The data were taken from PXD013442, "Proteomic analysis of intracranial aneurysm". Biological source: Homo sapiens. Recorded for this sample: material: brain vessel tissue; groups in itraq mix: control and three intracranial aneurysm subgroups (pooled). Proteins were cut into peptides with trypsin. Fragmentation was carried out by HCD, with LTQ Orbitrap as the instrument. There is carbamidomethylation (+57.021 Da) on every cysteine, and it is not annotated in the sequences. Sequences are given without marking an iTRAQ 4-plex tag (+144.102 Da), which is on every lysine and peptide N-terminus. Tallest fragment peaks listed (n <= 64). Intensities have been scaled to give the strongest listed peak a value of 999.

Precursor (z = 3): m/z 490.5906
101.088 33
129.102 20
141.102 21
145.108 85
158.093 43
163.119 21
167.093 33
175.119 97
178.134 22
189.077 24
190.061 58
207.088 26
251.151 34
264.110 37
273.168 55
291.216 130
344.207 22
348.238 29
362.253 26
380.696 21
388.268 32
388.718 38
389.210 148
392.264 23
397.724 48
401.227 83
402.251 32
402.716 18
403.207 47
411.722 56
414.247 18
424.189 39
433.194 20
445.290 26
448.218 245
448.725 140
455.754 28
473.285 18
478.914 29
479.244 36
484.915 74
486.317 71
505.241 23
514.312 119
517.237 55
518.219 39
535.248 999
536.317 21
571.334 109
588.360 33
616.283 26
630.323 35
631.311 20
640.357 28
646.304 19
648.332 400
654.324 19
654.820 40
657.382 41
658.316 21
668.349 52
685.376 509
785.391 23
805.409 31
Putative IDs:
- QAGLGNHLSGSER | 99%
Monoisotopic mass: 1468.7504 Da
Matched intensity: 71%
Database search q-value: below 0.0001
Taxon: Homo sapiens
Interpreted peaks: 535.25 is y5, 685.38 is b6, 648.33 is y6, 448.22 is y4, 514.31 is b4, 571.33 is b5, 175.12 is y1, 145.11 is intact tag, 401.23 is b3, 484.92 is precursor-NH3^3+, 486.32 is a4, 411.72 is b7^2+, 517.24 is y5-H2O, 273.17 is b1, 668.35 is b6-NH3, 403.21 is b7-NH3^2+, 158.09 is y1-NH3, 657.38 is a6, 518.22 is y5-NH3, 630.32 is y6-H2O, 251.15 is HL internal, 805.41 is b7-NH3, 785.39 is y7, 344.21 is b2, 631.31 is y6-NH3, 402.72 is b7-H2O^2+